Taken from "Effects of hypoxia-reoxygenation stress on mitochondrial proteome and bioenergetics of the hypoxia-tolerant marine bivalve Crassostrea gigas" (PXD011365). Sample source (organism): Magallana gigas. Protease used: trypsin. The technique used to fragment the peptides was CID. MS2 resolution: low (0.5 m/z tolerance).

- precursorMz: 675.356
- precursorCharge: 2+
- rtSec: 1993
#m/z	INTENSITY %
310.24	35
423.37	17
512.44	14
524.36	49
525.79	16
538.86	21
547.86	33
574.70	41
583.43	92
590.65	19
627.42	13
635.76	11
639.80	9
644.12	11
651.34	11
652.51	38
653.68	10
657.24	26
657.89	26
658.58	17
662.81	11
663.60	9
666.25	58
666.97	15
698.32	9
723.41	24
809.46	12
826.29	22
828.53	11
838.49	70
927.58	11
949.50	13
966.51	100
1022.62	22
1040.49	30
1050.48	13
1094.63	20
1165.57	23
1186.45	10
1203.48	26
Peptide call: ALAQQDAQTLYK
Certainty: 0.99
Modifications: none
Formula: C59H96N16O20
Calculated monoisotopic mass: 1348.6987 Da
Explained intensity: 74%
Bonds covered: 11 of 11
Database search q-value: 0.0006
Fragment assignments:
310.24: y2
423.37: y3
512.44: b5
524.36: y4
547.86: y9²⁺
583.43: y10²⁺
627.42: b6
639.80: y11²⁺
652.51: y5
653.68: y5+i
666.25: precursor-H2O²⁺
698.32: b7
723.41: y6
809.46: b8-NH3
826.29: b8
838.49: y7
927.58: b9
949.50: y8-NH3
966.51: y8
1022.62: b10-H2O
1040.49: b10
1094.63: y9
1165.57: y10
1203.48: b11